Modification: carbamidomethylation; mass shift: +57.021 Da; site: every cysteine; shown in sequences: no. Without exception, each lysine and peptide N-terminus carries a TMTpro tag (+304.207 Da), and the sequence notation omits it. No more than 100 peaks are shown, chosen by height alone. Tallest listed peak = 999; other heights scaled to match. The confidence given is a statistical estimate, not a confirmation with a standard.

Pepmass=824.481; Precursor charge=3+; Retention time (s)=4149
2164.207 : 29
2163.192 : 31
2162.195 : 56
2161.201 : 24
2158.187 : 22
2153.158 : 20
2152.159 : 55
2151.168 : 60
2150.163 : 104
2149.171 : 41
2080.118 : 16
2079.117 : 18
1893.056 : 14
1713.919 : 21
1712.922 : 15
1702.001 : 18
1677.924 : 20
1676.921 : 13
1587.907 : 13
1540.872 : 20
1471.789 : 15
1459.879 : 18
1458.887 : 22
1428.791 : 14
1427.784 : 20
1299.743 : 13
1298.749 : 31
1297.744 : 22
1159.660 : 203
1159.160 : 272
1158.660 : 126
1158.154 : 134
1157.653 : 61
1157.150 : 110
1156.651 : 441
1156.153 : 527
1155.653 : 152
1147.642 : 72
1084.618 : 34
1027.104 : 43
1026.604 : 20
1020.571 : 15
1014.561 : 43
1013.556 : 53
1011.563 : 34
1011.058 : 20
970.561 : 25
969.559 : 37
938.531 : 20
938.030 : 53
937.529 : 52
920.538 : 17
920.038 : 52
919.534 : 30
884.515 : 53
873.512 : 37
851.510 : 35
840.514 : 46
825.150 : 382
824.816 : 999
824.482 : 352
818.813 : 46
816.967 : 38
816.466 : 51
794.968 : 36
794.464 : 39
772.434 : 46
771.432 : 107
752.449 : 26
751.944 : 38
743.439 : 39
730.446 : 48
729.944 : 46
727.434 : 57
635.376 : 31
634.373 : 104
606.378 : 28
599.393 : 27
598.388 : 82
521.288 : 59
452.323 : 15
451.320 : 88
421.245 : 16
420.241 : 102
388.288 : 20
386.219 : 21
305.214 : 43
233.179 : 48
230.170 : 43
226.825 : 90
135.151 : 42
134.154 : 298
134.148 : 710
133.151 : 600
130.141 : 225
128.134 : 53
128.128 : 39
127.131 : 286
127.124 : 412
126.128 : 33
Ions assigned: 451.320 = y1 +K | 598.388 = y2 +F | 727.434 = y3 +E | 840.514 = y4 +L | 969.559 = y5 +E | 1458.887 = y7 +GK | 729.944 = y7++ | 794.464 = y8++ +E | 919.534 = y10++ +HL | 1026.604 = y12++ +TL | 420.241 = b1 +D | 521.288 = b2 +T | 634.373 = b3 +L | 771.432 = b4 +H | 386.219 = b4++ | 884.515 = b5 +L | 1013.556 = b6 +E | 751.944 = b8++ +GK | 816.466 = b9++ +E | 937.529 = b11++ +LE | 1011.058 = b12++ +F | 606.378 = a3 | 743.439 = a4 | 818.813 = precursor-NH3+++ | 824.482 = precursor+++ | 305.214 = whole tag | 126.128 = reporter ion | 127.124 = reporter ion | 127.131 = reporter ion | 128.128 = reporter ion | 128.134 = reporter ion | 130.141 = reporter ion | 133.151 = reporter ion | 134.148 = reporter ion | 134.154 = reporter ion | 135.151 = reporter ion | 421.245 = b1 isotope | 452.323 = y1 isotope | 599.393 = y2 isotope | 635.376 = b3 isotope | 730.446 = y7++ isotope | 752.449 = b8++ isotope | 772.434 = b4 isotope | 794.968 = y8++ isotope | 816.967 = b9++ isotope | 824.816 = precursor+++ isotope | 825.150 = precursor+++ 2nd isotope | 920.038 = y10++ isotope | 920.538 = y10++ 2nd isotope | 938.030 = b11++ isotope | 938.531 = b11++ 2nd isotope | 970.561 = y5 isotope | 1011.563 = b12++ isotope | 1014.561 = b6 isotope | 1027.104 = y12++ isotope | 1459.879 = y7 isotope
Proposed peptides: {"DTLHLEGKELEFK": "almost certain"}
Molecular formula: C94[13C]21H186N20[15N]6O32 | Calculated mass: 2470.4253 Da | Backbone bonds with an ion: 11 of 12 | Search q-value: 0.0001 | Order not shown by the fragments: G7-K8

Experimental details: The digestion used trypsin. The instrument in this experiment was Orbitrap Fusion Lumos.